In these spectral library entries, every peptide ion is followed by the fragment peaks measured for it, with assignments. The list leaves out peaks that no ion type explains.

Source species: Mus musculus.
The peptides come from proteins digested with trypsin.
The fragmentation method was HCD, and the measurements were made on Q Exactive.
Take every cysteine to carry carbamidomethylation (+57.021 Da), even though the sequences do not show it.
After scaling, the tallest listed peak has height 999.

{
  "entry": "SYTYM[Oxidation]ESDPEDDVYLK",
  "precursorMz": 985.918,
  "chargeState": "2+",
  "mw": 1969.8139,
  "peakList": [[136.076, 97, "Imm-Y"], [147.114, 70, "y1"], [223.108, 244, "a2"], [251.103, 222, "b2"], [260.197, 65, "y2"], [265.117, 64, "int YT"], [277.086, 113, "int M[Oxidation]E"], [334.141, 297, "b3-H2O"], [352.152, 230, "b3"], [412.153, 86, "int TYM[Oxidation]"], [423.261, 230, "y3"], [497.204, 116, "b4-H2O"], [522.327, 60, "y4"], [637.360, 66, "y5"], [644.239, 53, "b5-H2O"], [662.249, 61, "b5"], [728.807, 80, "y12 2+"], [978.481, 999, "y8"], [1093.512, 266, "y9"], [1180.542, 439, "y10"], [1291.592, 64, "y11-H2O"], [1309.585, 408, "y11"], [1456.637, 260, "y12"], [1619.677, 109, "y13"]]
}
Confidence in the match: almost certain

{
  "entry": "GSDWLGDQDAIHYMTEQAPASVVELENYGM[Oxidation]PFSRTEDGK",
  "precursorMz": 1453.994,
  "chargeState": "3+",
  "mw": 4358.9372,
  "peakList": [[319.162, 118, "y3"], [559.256, 102, "b5"], [705.364, 76, "y6"], [731.305, 75, "b7"], [792.386, 88, "y7"], [944.922, 94, "y16 2+"], [974.412, 76, "b17 2+"], [994.473, 98, "y17 2+"], [1009.930, 87, "b18 2+"], [1036.513, 493, "y9"], [1171.554, 615, "y21 2+"], [1207.059, 121, "y22 2+"], [1240.568, 125, "y11"], [1295.570, 253, "b12"], [1335.647, 82, "y24 2+"], [1367.636, 124, "y36 3+"], [1386.620, 228, "y12-NH3"], [1403.650, 83, "y12"], [1432.651, 999, "precursor-CH4SO 3+"], [1447.982, 372, "precursor-H2O 3+"], [1451.667, 101, "y26 2+"], [1458.643, 306, "b13"], [1517.678, 107, "y13"], [1601.736, 238, "y28 2+"], [1646.687, 125, "y14"], [1892.844, 97, "y34-NH3 2+"], [1901.333, 266, "y34 2+"], [2018.882, 554, "b18"], [2078.890, 123, "b37 2+"]]
}
Confidence in the match: almost certain